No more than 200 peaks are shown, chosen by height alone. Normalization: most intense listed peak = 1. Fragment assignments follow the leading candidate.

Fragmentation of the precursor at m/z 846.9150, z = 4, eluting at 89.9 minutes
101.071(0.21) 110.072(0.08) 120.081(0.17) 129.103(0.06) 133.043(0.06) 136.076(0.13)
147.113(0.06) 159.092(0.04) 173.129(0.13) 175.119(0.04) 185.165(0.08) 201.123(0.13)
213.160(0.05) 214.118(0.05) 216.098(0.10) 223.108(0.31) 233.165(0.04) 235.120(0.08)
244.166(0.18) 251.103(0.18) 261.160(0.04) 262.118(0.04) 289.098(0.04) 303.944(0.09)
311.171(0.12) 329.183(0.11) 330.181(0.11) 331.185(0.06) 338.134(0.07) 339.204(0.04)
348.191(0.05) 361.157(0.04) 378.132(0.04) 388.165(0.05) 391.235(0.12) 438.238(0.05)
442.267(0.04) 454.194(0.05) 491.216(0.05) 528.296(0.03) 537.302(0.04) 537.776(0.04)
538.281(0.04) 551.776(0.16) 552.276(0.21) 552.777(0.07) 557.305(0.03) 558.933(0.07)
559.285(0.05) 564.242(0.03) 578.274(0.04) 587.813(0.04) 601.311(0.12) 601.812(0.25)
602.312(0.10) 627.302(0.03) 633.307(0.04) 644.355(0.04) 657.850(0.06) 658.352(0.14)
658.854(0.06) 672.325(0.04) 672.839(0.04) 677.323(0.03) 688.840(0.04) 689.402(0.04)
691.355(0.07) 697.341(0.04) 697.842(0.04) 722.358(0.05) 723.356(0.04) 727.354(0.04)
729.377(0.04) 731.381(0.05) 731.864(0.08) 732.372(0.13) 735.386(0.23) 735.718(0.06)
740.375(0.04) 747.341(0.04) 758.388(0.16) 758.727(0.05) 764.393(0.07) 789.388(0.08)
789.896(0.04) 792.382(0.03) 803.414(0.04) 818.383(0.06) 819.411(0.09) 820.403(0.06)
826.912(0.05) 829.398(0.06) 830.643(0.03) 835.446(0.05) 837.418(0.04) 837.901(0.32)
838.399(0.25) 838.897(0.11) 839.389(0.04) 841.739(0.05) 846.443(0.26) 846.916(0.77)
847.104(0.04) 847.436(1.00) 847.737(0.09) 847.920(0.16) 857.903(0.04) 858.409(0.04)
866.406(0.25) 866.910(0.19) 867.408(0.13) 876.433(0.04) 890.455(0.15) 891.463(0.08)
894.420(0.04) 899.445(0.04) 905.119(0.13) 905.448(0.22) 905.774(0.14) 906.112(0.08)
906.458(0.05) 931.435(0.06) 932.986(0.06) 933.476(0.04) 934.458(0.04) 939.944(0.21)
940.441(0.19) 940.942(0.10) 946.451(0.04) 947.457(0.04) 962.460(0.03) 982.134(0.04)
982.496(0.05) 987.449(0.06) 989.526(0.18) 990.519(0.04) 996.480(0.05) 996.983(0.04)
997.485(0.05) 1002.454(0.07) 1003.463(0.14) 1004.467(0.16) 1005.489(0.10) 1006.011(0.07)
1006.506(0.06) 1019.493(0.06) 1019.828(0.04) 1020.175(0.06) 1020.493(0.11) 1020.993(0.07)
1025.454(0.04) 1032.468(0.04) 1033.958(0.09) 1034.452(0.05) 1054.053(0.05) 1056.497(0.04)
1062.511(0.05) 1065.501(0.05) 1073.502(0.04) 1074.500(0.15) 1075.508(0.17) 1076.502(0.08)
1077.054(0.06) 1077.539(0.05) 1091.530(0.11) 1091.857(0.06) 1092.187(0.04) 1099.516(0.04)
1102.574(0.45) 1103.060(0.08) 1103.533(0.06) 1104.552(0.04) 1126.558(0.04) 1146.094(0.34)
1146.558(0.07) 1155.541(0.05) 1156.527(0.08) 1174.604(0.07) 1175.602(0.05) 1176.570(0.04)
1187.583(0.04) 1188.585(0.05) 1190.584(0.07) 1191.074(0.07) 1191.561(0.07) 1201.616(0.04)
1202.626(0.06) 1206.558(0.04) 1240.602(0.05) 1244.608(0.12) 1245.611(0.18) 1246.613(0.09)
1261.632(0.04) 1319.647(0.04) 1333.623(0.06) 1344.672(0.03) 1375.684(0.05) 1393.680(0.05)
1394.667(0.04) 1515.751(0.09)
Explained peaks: 147.113: y1 +K, 244.166: y2 +P, 391.235: y3 +F, 528.296: y4 +H, 691.355: y5 +Y, 819.411: y6 +Q, 890.455: y7 +A, 989.526: y8 +V, 559.285: y9^2 +Q, 1174.604: y10 +G, 587.813: y10^2, 1261.632: y11 +S, 1375.684: y12 +N, 731.864: y13^2 +S, 837.901: y15^2 +PD, 558.933: y15^3, 866.406: y16^2 +G, 939.944: y17^2 +F, 996.480: y18^2 +I, 1190.584: y22^2, 905.119: y25^3 +PHV, 1019.493: y28^3 +IDD, 201.123: b2 +IS, 329.183: b3 +Q, 442.267: b4 +I, 672.325: b6 +DD, 1005.489: b9 +PHV, 1062.511: b10 +G, 1393.680: b13 +PAY, 697.341: b13^2, 129.103: y1-H2O, 1244.608: y11-NH3, 829.398: y15-NH3^2, 857.903: y16-NH3^2, 931.435: y17-NH3^2, 1104.552: y20-H2O^2, 311.171: b3-H2O, 688.840: b13-NH3^2, 173.129: a2, 846.916: parent^4, 348.191: internal AYI, 101.071: Imm-Q, 110.072: Imm-H, 120.081: Imm-F, 136.076: Imm-Y, 697.842: b13^2 M+1, 732.372: y13^2 M+1, 838.399: y15^2 M+1, 838.897: y15^2 M+2, 858.409: y16-NH3^2 M+1, 866.910: y16^2 M+1, 867.408: y16^2 M+2, 891.463: y7 M+1, 905.448: y25^3 M+1, 940.441: y17^2 M+1, 940.942: y17^2 M+2, 996.983: y18^2 M+1, 997.485: y18^2 M+2, 1019.828: y28^3 M+1, 1175.602: y10 M+1, 1245.611: y11-NH3 M+1, 1246.613: y11-NH3 M+2
ID: ISQIDDPHVGPAYIFGPDSNSGQVAQYHFPK
Reliability: secure
Other candidates: nothing close
Mods: none
Chemical formula: C154H222N40O47
Monoisotopic mass: 3383.6211 Da
Mass error: +2.9 ppm
From protein: Collagen alpha-1(XVIII) chain (Col18a1, P39061)
Protein positions: 507-537
Species: Mus musculus
Neutral mass: 3383.631 Da
Stretches of unproven order: I1-S2, P7-V9, P11-Y13, P17-D18
Looks chimeric with: SYSPELIVHPVLDSSNAVEEVEK (3+), giving 251.103: b2, 338.134: b3, 633.307: y5, 803.414: y7, 1091.530: y10, 1206.558: y11, 1515.751: y14

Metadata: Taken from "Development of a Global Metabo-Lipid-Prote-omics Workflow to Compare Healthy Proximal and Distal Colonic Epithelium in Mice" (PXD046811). The sample was taken from Mus musculus. Conditions of this sample: genotype: wild type; health: healthy. Proteolytic enzyme: trypsin. For these measurements the instrument was Q Exactive HF-X and fragmentation was done by HCD.